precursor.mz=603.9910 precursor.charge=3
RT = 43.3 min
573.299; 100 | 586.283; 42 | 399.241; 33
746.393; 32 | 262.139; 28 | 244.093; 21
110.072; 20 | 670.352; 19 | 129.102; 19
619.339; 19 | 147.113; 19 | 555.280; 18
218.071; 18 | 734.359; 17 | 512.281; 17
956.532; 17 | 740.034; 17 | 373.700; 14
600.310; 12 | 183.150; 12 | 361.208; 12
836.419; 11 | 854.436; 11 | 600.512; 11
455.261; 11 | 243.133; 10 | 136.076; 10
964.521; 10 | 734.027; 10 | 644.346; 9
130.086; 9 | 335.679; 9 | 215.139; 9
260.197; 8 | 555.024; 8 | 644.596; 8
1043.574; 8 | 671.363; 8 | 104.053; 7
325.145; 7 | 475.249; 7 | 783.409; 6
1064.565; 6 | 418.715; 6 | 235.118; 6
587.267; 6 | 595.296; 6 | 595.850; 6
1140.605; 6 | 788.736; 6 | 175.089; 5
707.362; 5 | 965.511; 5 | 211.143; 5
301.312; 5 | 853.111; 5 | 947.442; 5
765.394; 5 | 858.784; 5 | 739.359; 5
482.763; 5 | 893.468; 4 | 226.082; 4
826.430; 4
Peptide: RTLSDPPSPLPHGPPNK
Conf.: firm, 99%
Other possibilities: none
PTMs: none | Molecular formula: C80H128N24O24 | Bond coverage: 7 of 16 | Protein: Arf-GAP with SH3 domain, ANK repeat and PH domain-containing protein 1 (Asap1, Q9QWY8) | Taxon: Mus musculus | Precursor neutral mass: 1808.951 Da
Explained peaks: b5 (573.299) | y7 (746.393) | H immonium (110.072) | b6 (670.352) | y1-H2O (129.102) | y12++ (619.339) | y1 (147.113) | y5 (512.281) | y9 (956.532) | y7++ (373.700) | internal PL-CO (183.150) | b8-H2O (836.419) | b8 (854.436) | y4 (455.261) | y1-NH3 (130.086) | b6++ (335.679) | internal TL (215.139) | b10 (1064.565) | b8-H2O++ (418.715) | internal PH (235.118) | y11 (1140.605) | internal PL (211.143)

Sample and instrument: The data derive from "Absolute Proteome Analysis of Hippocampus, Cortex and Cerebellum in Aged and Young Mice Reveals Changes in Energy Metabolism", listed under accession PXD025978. The material is from Mus musculus. Recorded for this sample: strain: C57BL/10J; extract: SDS lysate, MED FASP LysC and trypsin digest. Digestion of the proteins employed trypsin. Instrument: Q Exactive HF (fragmentation by HCD).